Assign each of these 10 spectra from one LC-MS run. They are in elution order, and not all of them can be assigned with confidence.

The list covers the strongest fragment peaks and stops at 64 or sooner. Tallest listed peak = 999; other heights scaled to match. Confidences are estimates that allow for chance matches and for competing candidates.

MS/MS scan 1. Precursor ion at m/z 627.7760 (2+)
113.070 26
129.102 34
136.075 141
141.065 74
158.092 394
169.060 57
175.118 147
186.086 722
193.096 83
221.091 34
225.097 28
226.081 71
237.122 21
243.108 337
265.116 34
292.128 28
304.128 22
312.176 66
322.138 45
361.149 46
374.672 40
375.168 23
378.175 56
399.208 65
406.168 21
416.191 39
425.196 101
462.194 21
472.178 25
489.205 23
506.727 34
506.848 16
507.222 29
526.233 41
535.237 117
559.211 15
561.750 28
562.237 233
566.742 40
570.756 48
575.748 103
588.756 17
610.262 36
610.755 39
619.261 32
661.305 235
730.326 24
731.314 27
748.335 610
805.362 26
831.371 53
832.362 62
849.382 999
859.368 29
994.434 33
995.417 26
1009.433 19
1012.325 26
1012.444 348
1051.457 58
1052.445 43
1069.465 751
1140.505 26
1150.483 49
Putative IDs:
1. NAGYTSVM[+31.9898]SHR: 90%
Peak annotations: 136.075 = immonium Y; 158.092 = a2; 169.060 = b2-NH3; 175.118 = y1; 186.086 = b2; 193.096 = GY-CO internal; 221.091 = GY internal; 225.097 = b3-H2O; 226.081 = b3-NH3; 237.122 = YT-CO internal; 243.108 = b3; 265.116 = YT internal; 292.128 = AGY internal; 304.128 = GYT-H2O internal; 312.176 = y2; 322.138 = GYT internal; 374.672 = y6++; 378.175 = a4; 399.208 = y3; 406.168 = b4; 416.191 = y7-H2O++; 425.196 = y7++; 489.205 = b5-H2O; 506.727 = y8++; 507.222 = b5; 526.233 = y9-H2O++; 535.237 = y9++; 561.750 = y10-H2O++; 562.237 = y4; 570.756 = y10++; 619.261 = prec-NH3++; 661.305 = y5; 730.326 = y6-H2O; 731.314 = y6-NH3; 748.335 = y6; 831.371 = y7-H2O; 832.362 = y7-NH3; 849.382 = y7; 994.434 = y8-H2O; 995.417 = y8-NH3; 1012.444 = y8; 1051.457 = y9-H2O; 1052.445 = y9-NH3; 1069.465 = y9; 1140.505 = y10

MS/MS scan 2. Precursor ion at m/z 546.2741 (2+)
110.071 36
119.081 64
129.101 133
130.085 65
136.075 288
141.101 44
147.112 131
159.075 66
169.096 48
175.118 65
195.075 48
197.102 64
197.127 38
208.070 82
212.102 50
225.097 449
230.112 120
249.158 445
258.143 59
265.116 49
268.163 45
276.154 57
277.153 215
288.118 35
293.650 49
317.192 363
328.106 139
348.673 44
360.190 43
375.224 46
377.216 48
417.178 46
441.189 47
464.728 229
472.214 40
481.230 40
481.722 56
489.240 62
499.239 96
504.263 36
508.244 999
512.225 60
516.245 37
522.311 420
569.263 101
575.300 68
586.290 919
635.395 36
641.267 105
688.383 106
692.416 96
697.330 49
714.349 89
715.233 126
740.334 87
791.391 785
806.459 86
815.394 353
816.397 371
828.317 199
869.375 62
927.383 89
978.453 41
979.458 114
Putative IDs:
1. IYTQPGDGGR[+28.0313]: 50%
Peak annotations: 136.075 = immonium Y; 249.158 = a2; 277.153 = b2; 293.650 = y6++; 317.192 = y3; 348.673 = y7-H2O++; 360.190 = b3-H2O; 472.214 = y5-NH3; 489.240 = y5; 569.263 = y6-NH3; 586.290 = y6; 714.349 = y7; 815.394 = y8; 816.397 = y8 iso1; 978.453 = y9

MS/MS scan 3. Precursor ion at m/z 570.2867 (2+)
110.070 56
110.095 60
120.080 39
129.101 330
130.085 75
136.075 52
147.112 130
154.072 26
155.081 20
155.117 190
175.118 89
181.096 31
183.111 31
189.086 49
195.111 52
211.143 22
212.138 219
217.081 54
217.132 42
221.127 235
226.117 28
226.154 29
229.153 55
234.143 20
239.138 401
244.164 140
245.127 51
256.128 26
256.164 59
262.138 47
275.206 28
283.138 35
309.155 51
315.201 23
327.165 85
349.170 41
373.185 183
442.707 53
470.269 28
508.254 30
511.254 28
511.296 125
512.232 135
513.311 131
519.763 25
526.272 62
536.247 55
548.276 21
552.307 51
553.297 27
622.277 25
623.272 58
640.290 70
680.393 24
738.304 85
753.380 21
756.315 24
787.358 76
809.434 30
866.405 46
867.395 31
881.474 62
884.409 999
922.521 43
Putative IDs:
1. [+26.0157]-TKPFQYSDK: 30%
Peak annotations: 120.080 = immonium F; 129.101 = y1-H2O; 130.085 = y1-NH3; 136.075 = immonium Y; 147.112 = y1; 217.132 = PF-CO internal; 226.154 = KP internal; 239.138 = b2-NH3; 245.127 = PF internal; 256.164 = b2; 262.138 = y2; 349.170 = y3; 373.185 = PFQ internal; 442.707 = y7++; 512.232 = y4; 536.247 = PFQY internal; 622.277 = y5-H2O; 640.290 = y5; 738.304 = PFQYSD internal; 787.358 = y6; 866.405 = y7-H2O; 884.409 = y7

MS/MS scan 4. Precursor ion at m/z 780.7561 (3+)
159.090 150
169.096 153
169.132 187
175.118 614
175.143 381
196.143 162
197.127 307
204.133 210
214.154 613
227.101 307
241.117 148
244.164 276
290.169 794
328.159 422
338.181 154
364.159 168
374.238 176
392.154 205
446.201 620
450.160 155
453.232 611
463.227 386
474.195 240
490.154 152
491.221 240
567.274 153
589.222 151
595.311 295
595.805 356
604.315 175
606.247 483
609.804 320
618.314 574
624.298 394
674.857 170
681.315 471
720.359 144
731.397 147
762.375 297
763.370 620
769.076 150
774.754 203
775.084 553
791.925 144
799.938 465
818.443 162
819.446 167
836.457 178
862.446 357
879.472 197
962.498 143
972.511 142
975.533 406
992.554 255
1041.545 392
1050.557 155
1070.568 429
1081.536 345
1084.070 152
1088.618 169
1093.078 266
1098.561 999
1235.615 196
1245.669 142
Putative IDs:
1. QISAWRPSTAHILVFTSNRR: 90%
Peak annotations: 159.090 = immonium W; 175.118 = y1; 214.154 = a2; 609.804 = b11-NH3++; 618.314 = b11++; 674.857 = b12++; 731.397 = b13++; 774.754 = prec-H2O+++; 775.084 = prec-NH3+++; 799.938 = y14++; 862.446 = y7-NH3; 879.472 = y7; 975.533 = y8-NH3; 992.554 = y8; 1041.545 = y18-NH3++; 1070.568 = a10; 1081.536 = b10-NH3; 1088.618 = y9-NH3; 1098.561 = b10; 1235.615 = b11

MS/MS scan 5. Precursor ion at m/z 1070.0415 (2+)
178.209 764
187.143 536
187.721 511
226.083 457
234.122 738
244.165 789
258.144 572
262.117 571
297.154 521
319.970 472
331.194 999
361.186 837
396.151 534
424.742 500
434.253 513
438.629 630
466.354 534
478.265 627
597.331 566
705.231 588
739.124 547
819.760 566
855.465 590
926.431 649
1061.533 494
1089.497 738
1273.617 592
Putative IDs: none found

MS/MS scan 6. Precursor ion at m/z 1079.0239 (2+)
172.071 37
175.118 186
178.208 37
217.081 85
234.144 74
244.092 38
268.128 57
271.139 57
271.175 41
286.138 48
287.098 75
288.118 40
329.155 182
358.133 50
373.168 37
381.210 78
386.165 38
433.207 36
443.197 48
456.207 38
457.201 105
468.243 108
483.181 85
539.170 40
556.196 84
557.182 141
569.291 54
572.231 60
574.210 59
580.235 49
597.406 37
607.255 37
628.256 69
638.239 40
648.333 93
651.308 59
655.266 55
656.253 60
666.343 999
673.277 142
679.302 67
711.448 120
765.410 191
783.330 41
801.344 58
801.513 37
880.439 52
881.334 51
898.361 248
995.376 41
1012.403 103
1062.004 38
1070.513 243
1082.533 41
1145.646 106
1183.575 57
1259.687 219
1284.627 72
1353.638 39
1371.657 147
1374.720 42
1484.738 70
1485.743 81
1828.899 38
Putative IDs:
1. RGDNPNEN[+0.9840]NTNETLVSILR: 90%
Peak annotations: 175.118 = y1; 271.175 = y2-NH3; 287.098 = GDN internal; 329.155 = b3; 443.197 = b4; 783.330 = b7; 801.513 = y7; 881.334 = b8-NH3; 898.361 = b8; 995.376 = b9-NH3; 1012.403 = b9; 1070.513 = prec-NH3++; 1145.646 = y10; 1259.687 = y11; 1374.720 = y12; 1485.743 = y13-H2O; 1828.899 = y16

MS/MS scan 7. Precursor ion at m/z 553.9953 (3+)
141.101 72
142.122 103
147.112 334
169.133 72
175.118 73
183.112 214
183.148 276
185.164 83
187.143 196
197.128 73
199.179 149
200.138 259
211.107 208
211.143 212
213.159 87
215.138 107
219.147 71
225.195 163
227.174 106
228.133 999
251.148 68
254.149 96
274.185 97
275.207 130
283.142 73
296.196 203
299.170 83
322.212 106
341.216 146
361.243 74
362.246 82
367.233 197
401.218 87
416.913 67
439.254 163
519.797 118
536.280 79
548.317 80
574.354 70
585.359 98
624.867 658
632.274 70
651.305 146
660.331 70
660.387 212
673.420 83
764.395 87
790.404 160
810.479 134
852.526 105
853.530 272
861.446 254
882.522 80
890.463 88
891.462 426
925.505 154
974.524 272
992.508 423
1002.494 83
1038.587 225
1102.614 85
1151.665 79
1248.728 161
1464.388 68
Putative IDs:
1. LNLAPLLDHVN[+0.9840]AIKK: 90%
Peak annotations: 147.112 = y1; 200.138 = a2; 211.107 = b2-NH3; 228.133 = b2; 275.207 = y2; 299.170 = NLA internal; 341.216 = b3; 439.254 = PLLD internal; 519.797 = y9++; 548.317 = prec-NH3+++; 574.354 = y5; 624.867 = y11++; 660.387 = y12++; 673.420 = y6; 810.479 = y7; 925.505 = y8; 1038.587 = y9; 1151.665 = y10; 1248.728 = y11

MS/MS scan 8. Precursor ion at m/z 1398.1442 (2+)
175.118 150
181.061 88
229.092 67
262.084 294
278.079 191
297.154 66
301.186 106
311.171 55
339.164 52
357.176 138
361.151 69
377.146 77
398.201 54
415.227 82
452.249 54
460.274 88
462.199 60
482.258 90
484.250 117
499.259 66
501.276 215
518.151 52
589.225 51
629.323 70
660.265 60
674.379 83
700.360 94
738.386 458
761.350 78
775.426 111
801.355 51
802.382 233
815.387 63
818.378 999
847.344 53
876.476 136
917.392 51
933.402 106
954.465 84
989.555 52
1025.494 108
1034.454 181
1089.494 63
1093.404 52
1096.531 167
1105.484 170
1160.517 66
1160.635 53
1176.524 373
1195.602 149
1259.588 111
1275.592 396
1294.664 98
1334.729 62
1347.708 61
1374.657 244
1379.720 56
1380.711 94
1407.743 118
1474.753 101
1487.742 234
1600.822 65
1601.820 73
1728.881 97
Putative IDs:
1. NNNC[+57.0215]LLQM[+15.9949]GGSDQWGNITTGTELVR isolated at M+1: 85%
Peak annotations: 175.118 = y1; 229.092 = b2; 674.379 = y6; 775.426 = y7; 876.476 = y8; 989.555 = y9; 1474.753 = y13

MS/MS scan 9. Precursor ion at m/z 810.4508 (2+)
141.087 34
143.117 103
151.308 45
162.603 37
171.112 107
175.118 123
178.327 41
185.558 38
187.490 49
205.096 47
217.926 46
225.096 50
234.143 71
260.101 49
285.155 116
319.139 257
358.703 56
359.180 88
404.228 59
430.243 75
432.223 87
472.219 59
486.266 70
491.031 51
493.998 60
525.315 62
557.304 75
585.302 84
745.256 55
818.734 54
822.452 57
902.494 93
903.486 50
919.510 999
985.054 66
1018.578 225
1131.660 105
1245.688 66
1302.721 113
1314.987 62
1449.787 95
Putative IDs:
1. AVFGNLVPFGKLW[+15.9949]R: 70%
Peak annotations: 143.117 = a2; 171.112 = b2; 175.118 = y1; 205.096 = FG internal; 285.155 = GNL internal; 319.139 = FGN internal; 359.180 = y2-H2O; 430.243 = PFGK internal; 432.223 = FGNL internal; 472.219 = b5-NH3; 557.304 = b11-NH3++; 585.302 = b6-NH3; 822.452 = y6; 902.494 = y7-NH3; 919.510 = y7; 1018.578 = y8; 1131.660 = y9; 1245.688 = y10; 1302.721 = y11; 1449.787 = y12

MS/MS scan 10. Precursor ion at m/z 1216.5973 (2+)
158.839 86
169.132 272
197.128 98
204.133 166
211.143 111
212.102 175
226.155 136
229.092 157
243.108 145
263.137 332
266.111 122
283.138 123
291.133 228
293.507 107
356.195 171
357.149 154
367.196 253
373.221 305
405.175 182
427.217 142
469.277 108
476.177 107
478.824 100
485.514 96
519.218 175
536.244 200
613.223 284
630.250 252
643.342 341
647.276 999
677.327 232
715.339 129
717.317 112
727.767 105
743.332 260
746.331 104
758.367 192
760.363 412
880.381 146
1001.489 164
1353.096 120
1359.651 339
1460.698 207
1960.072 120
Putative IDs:
1. [+26.0157]-TYNNQIIVTPNFGSVDYLYGK: 90%
Peak annotations: 204.133 = y2; 212.102 = PN internal; 229.092 = NN internal; 243.108 = NQ internal; 263.137 = a2; 291.133 = b2; 357.149 = NNQ internal; 367.196 = y3; 405.175 = b3; 469.277 = NQII internal; 519.218 = b4; 630.250 = b5-NH3; 643.342 = y5; 647.276 = b5; 743.332 = b6-NH3; 758.367 = y6; 760.363 = b6; 1001.489 = y9; 1359.651 = y12; 1460.698 = y13

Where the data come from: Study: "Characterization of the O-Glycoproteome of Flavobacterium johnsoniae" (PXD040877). Organism(s): Flavobacterium johnsoniae UW101. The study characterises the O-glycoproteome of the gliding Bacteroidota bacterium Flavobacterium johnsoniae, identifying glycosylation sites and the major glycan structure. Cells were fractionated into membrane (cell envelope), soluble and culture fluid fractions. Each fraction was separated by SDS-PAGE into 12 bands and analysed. Recorded for this sample: strain: UW101; material: soluble fraction; extract: SDS-PAGE gel bands, trypsin digest. The protease used was trypsin. The instrument used was Orbitrap Fusion Lumos.